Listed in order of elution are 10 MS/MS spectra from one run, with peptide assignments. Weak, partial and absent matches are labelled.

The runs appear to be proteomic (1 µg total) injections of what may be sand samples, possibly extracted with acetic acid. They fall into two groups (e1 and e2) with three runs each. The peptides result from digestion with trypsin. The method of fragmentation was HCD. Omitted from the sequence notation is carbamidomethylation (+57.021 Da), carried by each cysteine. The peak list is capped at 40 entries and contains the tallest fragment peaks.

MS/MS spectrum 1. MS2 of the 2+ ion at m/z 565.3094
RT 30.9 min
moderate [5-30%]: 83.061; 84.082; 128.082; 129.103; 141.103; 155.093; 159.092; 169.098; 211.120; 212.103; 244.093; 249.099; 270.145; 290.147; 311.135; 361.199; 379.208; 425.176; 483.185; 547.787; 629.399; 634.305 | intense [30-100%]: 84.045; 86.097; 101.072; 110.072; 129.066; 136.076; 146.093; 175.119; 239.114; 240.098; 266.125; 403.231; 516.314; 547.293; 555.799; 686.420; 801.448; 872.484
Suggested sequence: QQADGLIIDR via the M+1 peak (fairly confident)
Formula: C47H81N15O17
Fragment annotation:
m/z 175.119: y1
m/z 240.098: b2-NH3
m/z 86.097: immonium L/I
m/z 555.799: parent-H2O^2+
m/z 686.420: y6
m/z 872.484: y8
m/z 84.045: immonium Q-NH3
m/z 516.314: y4
m/z 403.231: y3
m/z 801.448: y7
m/z 239.114: b2-H2O
m/z 101.072: a1
m/z 290.147: y2
m/z 483.185: b5-NH3
m/z 311.135: b3-NH3
m/z 244.093: int ADG
m/z 629.399: y5
m/z 425.176: b4-H2O

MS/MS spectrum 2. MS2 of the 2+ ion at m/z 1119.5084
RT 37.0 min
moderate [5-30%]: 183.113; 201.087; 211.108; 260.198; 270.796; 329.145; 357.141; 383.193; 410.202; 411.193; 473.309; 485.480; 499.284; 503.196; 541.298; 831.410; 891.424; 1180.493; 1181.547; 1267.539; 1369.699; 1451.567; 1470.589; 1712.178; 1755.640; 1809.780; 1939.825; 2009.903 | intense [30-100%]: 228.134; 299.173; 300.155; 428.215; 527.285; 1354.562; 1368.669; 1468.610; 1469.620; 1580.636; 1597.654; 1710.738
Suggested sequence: VQAEVIENSSCEECENVIK via the M+1 peak (confident)
Formula: C90H149N25O37S2
Fragment annotation:
m/z 428.215: b4
m/z 1597.654: y13
m/z 1710.738: y14
m/z 228.134: b2
m/z 527.285: b5
m/z 300.155: int AEV
m/z 299.173: b3
m/z 1469.620: y12 13C
m/z 1468.610: y12
m/z 1580.636: y13-NH3
m/z 1354.562: y11
m/z 211.108: b2-NH3
m/z 1451.567: y12-NH3
m/z 1267.539: y10
m/z 1180.493: y9
m/z 2009.903: y17
m/z 329.145: int QAE
m/z 891.424: y7
m/z 260.198: y2
m/z 411.193: b4-NH3
m/z 473.309: y4
m/z 201.087: int AE
m/z 410.202: b4-H2O
m/z 503.196: int CENV

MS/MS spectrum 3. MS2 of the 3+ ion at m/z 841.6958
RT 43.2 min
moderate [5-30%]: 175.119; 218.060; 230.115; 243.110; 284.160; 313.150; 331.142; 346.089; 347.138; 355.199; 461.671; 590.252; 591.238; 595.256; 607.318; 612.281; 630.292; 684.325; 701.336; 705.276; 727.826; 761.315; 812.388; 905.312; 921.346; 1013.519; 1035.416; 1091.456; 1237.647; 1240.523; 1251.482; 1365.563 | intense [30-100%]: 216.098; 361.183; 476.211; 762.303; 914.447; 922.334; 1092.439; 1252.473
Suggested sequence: TNMPSVASQNQLCGLCGNN(+0.98)DGER (fairly confident); else TNMPSVASQNQLCGLCGN(+0.98)NDGER (doubtful)
Localization is not certain.
Formula: C97H159N33O40S3
Fragment annotation for the leading candidate:
m/z 216.098: b2
m/z 922.334: y8
m/z 361.183: y3
m/z 476.211: y4
m/z 1252.473: y11
m/z 762.303: y7
m/z 1092.439: y10
m/z 591.238: y5
m/z 347.138: b3
m/z 1365.563: y12
m/z 175.119: y1
m/z 243.110: int QN
m/z 284.160: int PSV
m/z 701.336: b7
m/z 355.199: int PSVA
m/z 331.142: int LCG
m/z 1035.416: y9
m/z 630.292: b6
m/z 461.671: y8^2+
m/z 218.060: int CG
m/z 705.276: y6
m/z 612.281: b6-H2O
m/z 905.312: y8-NH3

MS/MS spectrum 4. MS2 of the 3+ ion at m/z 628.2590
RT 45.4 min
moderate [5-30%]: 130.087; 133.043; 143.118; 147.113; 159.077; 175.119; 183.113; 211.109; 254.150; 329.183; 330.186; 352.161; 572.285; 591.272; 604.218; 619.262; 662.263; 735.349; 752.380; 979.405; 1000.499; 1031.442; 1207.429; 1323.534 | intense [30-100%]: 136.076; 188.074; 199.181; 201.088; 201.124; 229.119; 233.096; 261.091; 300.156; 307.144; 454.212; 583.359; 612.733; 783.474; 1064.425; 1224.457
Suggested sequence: MEVEAVCNN(-17.03)DFHFCK (doubtful); else MEVEAVCN(-17.03)NDFHFCK (doubtful)
Localization is not certain.
Fragment annotation for the leading candidate:
m/z 261.091: b2
m/z 233.096: a2
m/z 1224.457: y9
m/z 229.119: int EV
m/z 201.124: int EV-CO
m/z 300.156: int VEA
m/z 612.733: y9^2+
m/z 1064.425: y8
m/z 307.144: y2
m/z 454.212: y3
m/z 201.088: int EA
m/z 147.113: y1
m/z 133.043: immonium C(cam)
m/z 662.263: y10^2+
m/z 130.087: y1-NH3
m/z 604.218: y9-NH3^2+
m/z 591.272: y4
m/z 1207.429: y9-NH3
m/z 211.109: int EV-H2O
m/z 1323.534: y10

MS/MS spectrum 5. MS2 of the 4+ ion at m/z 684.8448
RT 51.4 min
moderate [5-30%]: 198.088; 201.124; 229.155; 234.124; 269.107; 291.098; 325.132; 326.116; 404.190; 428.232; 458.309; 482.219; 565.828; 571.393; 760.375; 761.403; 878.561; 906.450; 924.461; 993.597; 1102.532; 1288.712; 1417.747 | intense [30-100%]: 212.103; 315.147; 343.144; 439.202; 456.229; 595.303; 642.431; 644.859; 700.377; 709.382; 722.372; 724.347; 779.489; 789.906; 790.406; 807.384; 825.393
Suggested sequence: HMVNLETVNTYEGTH(+15.99)DVHALILGR via the M+1 peak (confident)
Formula: C118H187N35O38S
Fragment annotation:
m/z 779.489: y7
m/z 807.384: b7-H2O
m/z 825.393: b7
m/z 724.347: b6
m/z 790.406: y14-H2O^2+ 13C
m/z 642.431: y6
m/z 789.906: y14-H2O^2+
m/z 595.303: b5
m/z 878.561: y8
m/z 269.107: b2
m/z 482.219: b4
m/z 571.393: y5
m/z 924.461: b8
m/z 458.309: y4
m/z 906.450: y16^2+

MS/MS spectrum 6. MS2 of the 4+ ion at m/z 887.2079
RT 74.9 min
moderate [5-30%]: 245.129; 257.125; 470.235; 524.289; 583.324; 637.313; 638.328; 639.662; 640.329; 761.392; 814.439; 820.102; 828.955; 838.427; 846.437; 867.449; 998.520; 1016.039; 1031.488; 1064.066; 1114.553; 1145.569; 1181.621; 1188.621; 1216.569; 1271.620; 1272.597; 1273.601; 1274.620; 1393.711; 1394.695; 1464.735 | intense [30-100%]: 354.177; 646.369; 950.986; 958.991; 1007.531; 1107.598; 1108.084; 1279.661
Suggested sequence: NVQQLGFEDIEIQIPQQVANPNAHVDPNIFR via the M+2 peak (fairly confident)
Formula: C157H243N45O49
Fragment annotation:
m/z 646.369: y5
m/z 958.991: y17^2+
m/z 1279.661: y11
m/z 354.177: int PQQ
m/z 640.329: b6
m/z 1464.735: y13
m/z 1273.601: b11
m/z 639.662: y17^3+
m/z 761.392: y6
m/z 470.235: b4
m/z 638.328: int PQQVAN
m/z 1031.488: b9
m/z 583.324: b5
m/z 1393.711: y12
m/z 257.125: int QQ
m/z 846.437: y15^2+

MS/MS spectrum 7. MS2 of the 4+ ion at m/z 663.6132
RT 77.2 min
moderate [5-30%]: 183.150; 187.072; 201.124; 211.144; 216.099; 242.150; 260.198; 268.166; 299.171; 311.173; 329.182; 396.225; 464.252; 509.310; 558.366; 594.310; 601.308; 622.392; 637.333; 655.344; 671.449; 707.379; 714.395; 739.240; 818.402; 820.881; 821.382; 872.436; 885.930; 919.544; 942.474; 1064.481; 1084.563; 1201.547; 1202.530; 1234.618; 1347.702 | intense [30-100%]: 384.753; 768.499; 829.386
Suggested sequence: NTIQHILVHMEN(-17.03)EDILPLGQILK (leaning)
Fragment annotation:
m/z 829.386: b14^2+
m/z 768.499: y7
m/z 384.753: y7^2+
m/z 396.225: int PLGQ
m/z 558.366: y5
m/z 885.930: b15^2+
m/z 509.310: int PLGQI
m/z 299.171: int LGQ
m/z 671.449: y6
m/z 183.150: int LP-CO
m/z 216.099: b2
m/z 311.173: b3-H2O
m/z 242.150: int IQ
m/z 329.182: b3
m/z 919.544: b8
m/z 821.382: b14-NH3^2+ 13C
m/z 268.166: int PLG
m/z 260.198: y2
m/z 820.881: b14-NH3^2+
m/z 707.379: b6
m/z 942.474: b16^2+
m/z 211.144: int LP
m/z 622.392: int PLGQIL
m/z 594.310: b5

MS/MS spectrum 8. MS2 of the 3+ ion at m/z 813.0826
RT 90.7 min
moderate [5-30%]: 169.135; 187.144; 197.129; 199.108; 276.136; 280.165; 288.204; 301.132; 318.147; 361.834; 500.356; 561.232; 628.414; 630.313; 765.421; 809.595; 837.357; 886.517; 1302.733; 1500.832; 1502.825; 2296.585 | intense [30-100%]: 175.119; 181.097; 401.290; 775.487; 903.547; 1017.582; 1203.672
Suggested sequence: FCTGELEVPTVWNQFQVLLR via the M+1 peak (fairly confident)
Formula: C112H170N28O31S
Fragment annotation:
m/z 1203.672: y9
m/z 1017.582: y8
m/z 775.487: y6
m/z 181.097: int PT-H2O
m/z 175.119: y1
m/z 903.547: y7
m/z 401.290: y3
m/z 1500.832: y12
m/z 288.204: y2
m/z 1302.733: y10
m/z 628.414: y5
m/z 199.108: int PT
m/z 837.357: b7
m/z 886.517: y7-NH3
m/z 197.129: int VP
m/z 500.356: y4
m/z 301.132: int WN
m/z 276.136: int QF
m/z 169.135: int VP-CO

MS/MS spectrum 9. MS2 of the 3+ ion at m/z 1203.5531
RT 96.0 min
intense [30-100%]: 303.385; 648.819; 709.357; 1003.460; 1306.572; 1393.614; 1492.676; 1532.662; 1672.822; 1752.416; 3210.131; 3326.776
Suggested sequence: DGYTDFDDAGQVLTYNLQVVSSTDYMAATAGYR via the M+1 peak (tentative)
Fragment annotation:
m/z 1393.614: y13
m/z 1492.676: y14
m/z 1306.572: y12
m/z 1003.460: y9
m/z 709.357: y7

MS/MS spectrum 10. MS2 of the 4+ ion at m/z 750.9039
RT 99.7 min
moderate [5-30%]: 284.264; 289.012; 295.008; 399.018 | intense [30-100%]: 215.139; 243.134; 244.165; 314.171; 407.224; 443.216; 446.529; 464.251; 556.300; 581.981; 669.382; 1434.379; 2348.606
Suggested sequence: IEAIEILLTDWIHQAAFQNNTIGYPK via the M+2 peak (fairly confident)
Formula: C139H212N34O40
Fragment annotation:
m/z 314.171: b3
m/z 243.134: b2
m/z 244.165: y2
m/z 215.139: a2
m/z 669.382: b6
m/z 464.251: y4
m/z 556.300: b5
m/z 443.216: int EAIE
m/z 407.224: y3